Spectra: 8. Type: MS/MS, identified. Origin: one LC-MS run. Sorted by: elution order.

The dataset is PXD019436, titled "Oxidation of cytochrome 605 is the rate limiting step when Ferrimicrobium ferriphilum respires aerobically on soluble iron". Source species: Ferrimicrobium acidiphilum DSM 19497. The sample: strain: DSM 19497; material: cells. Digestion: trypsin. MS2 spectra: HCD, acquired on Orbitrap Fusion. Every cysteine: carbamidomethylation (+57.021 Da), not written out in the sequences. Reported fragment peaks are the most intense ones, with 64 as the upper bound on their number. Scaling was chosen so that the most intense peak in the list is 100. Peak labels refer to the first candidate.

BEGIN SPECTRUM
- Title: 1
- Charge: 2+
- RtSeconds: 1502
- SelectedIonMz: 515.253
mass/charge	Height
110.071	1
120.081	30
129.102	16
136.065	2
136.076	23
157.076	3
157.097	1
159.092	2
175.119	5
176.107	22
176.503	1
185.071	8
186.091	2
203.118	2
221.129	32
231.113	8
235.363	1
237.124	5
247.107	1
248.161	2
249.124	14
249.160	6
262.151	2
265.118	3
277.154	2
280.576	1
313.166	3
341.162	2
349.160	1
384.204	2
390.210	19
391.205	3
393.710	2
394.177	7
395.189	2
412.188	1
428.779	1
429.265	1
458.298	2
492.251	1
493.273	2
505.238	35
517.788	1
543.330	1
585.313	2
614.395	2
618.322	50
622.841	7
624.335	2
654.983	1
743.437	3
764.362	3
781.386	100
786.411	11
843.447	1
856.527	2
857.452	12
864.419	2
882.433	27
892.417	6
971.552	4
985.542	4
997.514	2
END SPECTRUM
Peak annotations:
| m/z | ion |
|---|---|
| 175.12 | y1 +R |
| 262.15 | y2 +S |
| 390.21 | y3 +Q |
| 505.24 | y4 +D |
| 618.32 | y5 +L |
| 781.39 | y6 +Y |
| 882.43 | y7 +T |
| 249.12 | b2 +FT |
| 412.19 | b3 +Y |
| 764.36 | y6-NH3 |
| 864.42 | y7-H2O |
| 231.11 | b2-H2O |
| 394.18 | b3-H2O |
| 221.13 | a2 |
| 237.12 | internal-TY-CO |
| 247.11 | internal-TY-H2O |
| 249.16 | internal-YL-CO |
| 265.12 | internal-TY |
| 277.15 | internal-YL |
| 120.08 | imm. F |
| 136.08 | imm. Y |
Rank 1: FTYLDQSR
Estimated probability: 99%

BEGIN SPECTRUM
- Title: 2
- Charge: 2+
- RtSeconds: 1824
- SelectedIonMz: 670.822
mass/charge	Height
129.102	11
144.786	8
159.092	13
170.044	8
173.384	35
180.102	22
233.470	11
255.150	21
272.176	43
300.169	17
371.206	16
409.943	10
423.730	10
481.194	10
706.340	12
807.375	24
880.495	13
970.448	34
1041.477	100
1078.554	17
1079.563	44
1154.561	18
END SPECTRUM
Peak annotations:
| m/z | ion |
|---|---|
| 807.38 | y7 |
| 970.45 | y8 +Y |
| 1041.48 | y9 +A |
| 1154.56 | y10 +L |
| 300.17 | b2 +WL |
| 371.21 | b3 +A |
| 129.10 | y1-H2O |
| 272.18 | a2 |
| 159.09 | imm. W |
Rank 1: WLAYTEVDESK
Estimated probability: 90%

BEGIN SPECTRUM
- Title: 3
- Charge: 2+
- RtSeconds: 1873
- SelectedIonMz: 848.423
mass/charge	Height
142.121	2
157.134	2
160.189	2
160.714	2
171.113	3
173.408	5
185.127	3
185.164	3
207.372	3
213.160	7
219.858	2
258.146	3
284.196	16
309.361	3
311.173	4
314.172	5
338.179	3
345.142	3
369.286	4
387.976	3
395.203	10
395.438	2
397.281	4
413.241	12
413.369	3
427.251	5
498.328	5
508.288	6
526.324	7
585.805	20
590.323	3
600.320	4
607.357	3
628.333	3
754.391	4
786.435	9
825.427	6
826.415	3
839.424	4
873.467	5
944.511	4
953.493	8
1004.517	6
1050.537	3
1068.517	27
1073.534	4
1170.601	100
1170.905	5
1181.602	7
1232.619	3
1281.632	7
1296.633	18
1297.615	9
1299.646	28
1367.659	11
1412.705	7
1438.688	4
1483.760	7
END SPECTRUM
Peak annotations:
| m/z | ion |
|---|---|
| 338.18 | y2 +YR |
| 395.20 | y3 +G |
| 508.29 | y4 +L |
| 607.36 | y5 +V |
| 754.39 | y6 +M[Oxidation] |
| 825.43 | y7 +A |
| 953.49 | y8 +Q |
| 1068.52 | y9 +D |
| 1181.60 | y10 +I |
| 1296.63 | y11 +D |
| 1367.66 | y12 +A |
| 1438.69 | y13 +A |
| 171.11 | b2 +VA |
| 258.15 | b3 +S |
| 628.33 | b7 |
| 590.32 | y5-NH3 |
| 1004.52 | y9-CH4SO |
| 1232.62 | y11-CH4SO |
| 311.17 | b4-H2O |
| 839.42 | precursor-H2O++ |
| 345.14 | internal-SAAD |
Rank 1: VASAADIDQAM[Oxidation]VLGYR
Estimated probability: 99%

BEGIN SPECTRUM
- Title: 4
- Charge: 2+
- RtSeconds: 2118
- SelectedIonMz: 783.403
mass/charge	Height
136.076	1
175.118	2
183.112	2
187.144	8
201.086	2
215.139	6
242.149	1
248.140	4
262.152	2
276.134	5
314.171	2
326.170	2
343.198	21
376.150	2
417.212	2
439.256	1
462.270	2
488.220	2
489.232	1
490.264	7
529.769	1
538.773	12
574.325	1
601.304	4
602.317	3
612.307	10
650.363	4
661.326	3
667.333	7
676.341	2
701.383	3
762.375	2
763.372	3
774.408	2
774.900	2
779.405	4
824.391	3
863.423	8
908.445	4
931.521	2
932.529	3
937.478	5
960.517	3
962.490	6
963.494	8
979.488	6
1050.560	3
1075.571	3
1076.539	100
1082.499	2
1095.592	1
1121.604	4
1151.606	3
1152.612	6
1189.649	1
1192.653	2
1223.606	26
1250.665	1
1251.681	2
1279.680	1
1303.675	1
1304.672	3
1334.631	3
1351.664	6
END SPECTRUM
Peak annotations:
| m/z | ion |
|---|---|
| 175.12 | y1 +R |
| 650.36 | y6 |
| 779.41 | y7 +E |
| 908.45 | y8 +E |
| 979.49 | y9 +A |
| 1076.54 | y10 +P |
| 538.77 | y10++ |
| 1223.61 | y11 +F |
| 612.31 | y11++ |
| 1351.66 | y12 +Q |
| 676.34 | y12++ |
| 215.14 | b2 +TL |
| 343.20 | b3 +Q |
| 490.26 | b4 +F |
| 762.38 | y7-NH3 |
| 529.77 | y10-H2O++ |
| 1334.63 | y12-NH3 |
| 667.33 | y12-H2O++ |
| 326.17 | b3-NH3 |
| 187.14 | a2 |
| 462.27 | a4 |
| 201.09 | internal-AE |
| 242.15 | internal-LQ |
| 248.14 | internal-QF-CO |
| 276.13 | internal-QF |
Rank 1: TLQFPAEESFAAVR
Estimated probability: 99%
Likely co-fragmented peptide: SAESAAIIYQWAEK/2 at m/z 783.89, with y5 661.33, y6 824.39, y7 937.48, y8 1050.56, y9 1121.60

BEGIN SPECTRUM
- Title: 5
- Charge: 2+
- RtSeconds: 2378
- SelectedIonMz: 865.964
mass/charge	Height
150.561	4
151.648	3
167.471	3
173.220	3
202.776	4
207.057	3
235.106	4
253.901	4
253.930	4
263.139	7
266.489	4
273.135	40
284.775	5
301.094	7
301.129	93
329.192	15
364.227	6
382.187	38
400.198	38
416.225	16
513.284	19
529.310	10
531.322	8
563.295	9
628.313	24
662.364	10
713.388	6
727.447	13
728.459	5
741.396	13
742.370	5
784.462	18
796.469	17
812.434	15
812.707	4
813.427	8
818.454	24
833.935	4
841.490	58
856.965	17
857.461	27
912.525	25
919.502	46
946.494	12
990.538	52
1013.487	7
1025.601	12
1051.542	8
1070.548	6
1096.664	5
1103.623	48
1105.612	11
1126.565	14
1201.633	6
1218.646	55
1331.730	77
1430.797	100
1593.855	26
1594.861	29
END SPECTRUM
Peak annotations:
| m/z | ion |
|---|---|
| 329.19 | y3 +GPR |
| 563.30 | y5 +SF |
| 662.36 | y6 +V |
| 818.45 | y8 +GV |
| 919.50 | y9 +T |
| 990.54 | y10 +A |
| 1103.62 | y11 +L |
| 1218.65 | y12 +D |
| 1331.73 | y13 +L |
| 1430.80 | y14 +V |
| 1593.86 | y15 +Y |
| 301.13 | b2 +HY |
| 400.20 | b3 +V |
| 513.28 | b4 +L |
| 628.31 | b5 +D |
| 741.40 | b6 +L |
| 812.43 | b7 +A |
| 1201.63 | y12-NH3 |
| 382.19 | b3-H2O |
| 273.14 | a2 |
| 856.97 | precursor-H2O++ |
| 857.46 | precursor-NH3++ |
| 263.14 | internal-YV |
| 1594.86 | y15 M+1 |
Rank 1: HYVLDLATGVVSFGPR
Estimated probability: 98%

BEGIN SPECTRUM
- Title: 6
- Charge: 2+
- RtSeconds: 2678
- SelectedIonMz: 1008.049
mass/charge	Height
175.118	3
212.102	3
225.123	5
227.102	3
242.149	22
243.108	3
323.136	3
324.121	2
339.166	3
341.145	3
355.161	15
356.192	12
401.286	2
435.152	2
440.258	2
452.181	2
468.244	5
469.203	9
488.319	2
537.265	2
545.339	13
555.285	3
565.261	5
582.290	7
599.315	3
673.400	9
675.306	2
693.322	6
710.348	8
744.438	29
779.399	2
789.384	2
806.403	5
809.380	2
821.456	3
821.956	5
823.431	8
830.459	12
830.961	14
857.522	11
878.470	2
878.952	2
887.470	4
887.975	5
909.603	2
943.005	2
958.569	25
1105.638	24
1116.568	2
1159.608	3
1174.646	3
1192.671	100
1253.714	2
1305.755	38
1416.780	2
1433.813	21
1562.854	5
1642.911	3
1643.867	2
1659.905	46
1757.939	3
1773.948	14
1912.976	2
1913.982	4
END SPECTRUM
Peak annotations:
| m/z | ion |
|---|---|
| 175.12 | y1 +R |
| 401.29 | y3 +LL |
| 488.32 | y4 +S |
| 545.34 | y5 +G |
| 673.40 | y6 +Q |
| 744.44 | y7 +A |
| 857.52 | y8 +I |
| 958.57 | y9 +T |
| 1105.64 | y10 +F |
| 1192.67 | y11 +S |
| 1305.76 | y12 +I |
| 1433.81 | y13 +Q |
| 1562.85 | y14 +E |
| 1659.91 | y15 +P |
| 830.46 | y15++ |
| 1773.95 | y16 +N |
| 242.15 | b2 +LQ |
| 356.19 | b3 +N |
| 582.29 | b5 +PE |
| 710.35 | b6 +Q |
| 823.43 | b7 +I |
| 1416.78 | y13-NH3 |
| 821.46 | y15-H2O++ |
| 878.47 | y16-H2O++ |
| 225.12 | b2-NH3 |
| 339.17 | b3-NH3 |
| 565.26 | b5-NH3 |
| 693.32 | b6-NH3 |
| 806.40 | b7-NH3 |
| 212.10 | internal-NP |
| 227.10 | internal-PE |
| 243.11 | internal-QN |
| 323.14 | internal-NPE-H2O |
| 341.15 | internal-NPE |
| 355.16 | internal-PEQ |
| 468.24 | internal-PEQI |
| 469.20 | internal-QNPE |
| 821.96 | y15-H2O++ M+1 |
| 830.96 | y15++ M+1 |
Rank 1: LQNPEQISFTIAQGSLLR
Estimated probability: 99%

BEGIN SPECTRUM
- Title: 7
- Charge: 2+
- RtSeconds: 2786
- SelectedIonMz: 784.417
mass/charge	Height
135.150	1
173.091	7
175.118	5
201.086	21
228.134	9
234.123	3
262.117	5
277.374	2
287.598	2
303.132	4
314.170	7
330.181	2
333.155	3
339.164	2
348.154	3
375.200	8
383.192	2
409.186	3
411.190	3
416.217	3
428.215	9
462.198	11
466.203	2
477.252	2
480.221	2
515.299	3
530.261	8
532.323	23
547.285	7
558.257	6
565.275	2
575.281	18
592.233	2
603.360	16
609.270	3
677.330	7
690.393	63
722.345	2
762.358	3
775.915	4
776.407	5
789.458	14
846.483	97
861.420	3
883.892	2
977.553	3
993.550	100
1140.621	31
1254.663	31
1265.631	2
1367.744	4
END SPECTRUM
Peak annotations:
| m/z | ion |
|---|---|
| 175.12 | y1 +R |
| 532.32 | y4 +PFL |
| 603.36 | y5 +A |
| 690.39 | y6 +S |
| 789.46 | y7 +V |
| 846.48 | y8 +G |
| 993.55 | y9 +F |
| 1140.62 | y10 +F |
| 1254.66 | y11 +N |
| 1367.74 | y12 +I |
| 201.09 | b2 +AE |
| 314.17 | b3 +I |
| 428.22 | b4 +N |
| 575.28 | b5 +F |
| 722.35 | b6 +F |
| 515.30 | y4-NH3 |
| 411.19 | b4-NH3 |
| 558.26 | b5-NH3 |
| 861.42 | b8-NH3 |
| 173.09 | a2 |
| 547.29 | a5 |
| 228.13 | internal-IN |
| 234.12 | internal-NF-CO |
| 262.12 | internal-NF |
| 375.20 | internal-INF |
| 409.19 | internal-NFF |
Rank 1: AEINFFGVSAPFLR
Estimated probability: 99%

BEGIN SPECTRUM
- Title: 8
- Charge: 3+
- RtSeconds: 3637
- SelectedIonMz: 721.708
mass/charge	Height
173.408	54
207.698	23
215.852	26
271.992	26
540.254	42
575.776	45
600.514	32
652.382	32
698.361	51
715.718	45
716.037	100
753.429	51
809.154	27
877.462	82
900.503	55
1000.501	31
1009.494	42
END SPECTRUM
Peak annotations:
| m/z | ion |
|---|---|
| 652.38 | y6 |
| 753.43 | y7 +T |
| 900.50 | y8 +F |
| 540.25 | b10++ |
| 575.78 | b11++ +A |
| 716.04 | precursor-NH3+++ |
Rank 1: APEIHSDSLEALFTHTPGIK
Estimated probability: 90%